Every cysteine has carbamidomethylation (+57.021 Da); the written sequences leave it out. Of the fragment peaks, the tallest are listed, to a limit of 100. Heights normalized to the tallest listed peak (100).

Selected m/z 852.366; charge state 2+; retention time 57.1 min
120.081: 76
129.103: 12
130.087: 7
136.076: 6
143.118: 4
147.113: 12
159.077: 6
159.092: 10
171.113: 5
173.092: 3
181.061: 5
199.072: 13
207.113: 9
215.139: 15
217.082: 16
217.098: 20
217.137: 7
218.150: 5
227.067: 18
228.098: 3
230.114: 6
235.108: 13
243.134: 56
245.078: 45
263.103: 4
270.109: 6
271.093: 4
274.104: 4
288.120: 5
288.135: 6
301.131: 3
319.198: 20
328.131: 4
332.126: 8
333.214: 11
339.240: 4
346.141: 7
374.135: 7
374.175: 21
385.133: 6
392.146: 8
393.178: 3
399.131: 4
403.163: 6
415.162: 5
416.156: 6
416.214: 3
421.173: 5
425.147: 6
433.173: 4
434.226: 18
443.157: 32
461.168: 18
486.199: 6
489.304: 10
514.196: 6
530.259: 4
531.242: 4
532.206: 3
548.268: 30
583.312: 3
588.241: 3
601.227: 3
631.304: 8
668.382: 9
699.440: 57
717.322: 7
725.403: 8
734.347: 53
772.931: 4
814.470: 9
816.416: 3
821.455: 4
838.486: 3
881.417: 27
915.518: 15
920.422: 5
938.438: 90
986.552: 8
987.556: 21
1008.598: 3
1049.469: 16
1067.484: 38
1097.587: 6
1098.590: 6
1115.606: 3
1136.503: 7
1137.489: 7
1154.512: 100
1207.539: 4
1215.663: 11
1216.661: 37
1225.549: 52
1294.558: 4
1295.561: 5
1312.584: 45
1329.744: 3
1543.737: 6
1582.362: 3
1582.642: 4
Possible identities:
1. EDFSASEGFWNDTAK, 0.99
Monoisotopic mass: 1702.7111 Da
Share of listed intensity explained: 63%
Bonds covered: 13 of 14
Precursor neutral mass: 1702.717 Da
Stretches of unproven order: E1-D2
What each peak is:
  120.081 imm(F)
  129.103 y1-18
  130.087 y1-17
  147.113 y1
  159.077 internal SA
  159.092 imm(W)
  173.092 internal TA
  207.113 internal FS-28
  217.082 a2
  217.098 internal FS-18
  218.150 y2
  227.067 b2-18
  235.108 internal FS
  245.078 b2
  263.103 internal DF
  270.109 internal ASE-18
  274.104 internal SEG
  288.120 internal ASE
  301.131 internal WN
  319.198 y3
  374.135 b3-18
  392.146 b3
  393.178 internal FSAS
  416.156 internal WND
  416.214 y4-18
  421.173 internal DFSA
  434.226 y4
  461.168 b4-18
  530.259 y5-18
  531.242 y5-17
  532.206 b5-18
  548.268 y5
  717.322 y6-17
  734.347 y6
  881.417 y7
  920.422 y8-18
  938.438 y8
  1049.469 y9-18
  1067.484 y9
  1136.503 y10-18
  1137.489 y10-17
  1154.512 y10
  1207.539 y11-18
  1225.549 y11
  1295.561 y12-17
  1312.584 y12
Likely also present: LEMITQATDPIGVSVK [z=2] - b2 243.134, y3 333.214, b3 374.175, y5 489.304, y7 699.440, y8 814.470, y9 915.518, y10 986.552, y12 1215.663

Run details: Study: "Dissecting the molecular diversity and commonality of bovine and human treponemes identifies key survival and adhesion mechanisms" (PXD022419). The peptides come from proteins digested with trypsin. Source instrument: Q Exactive.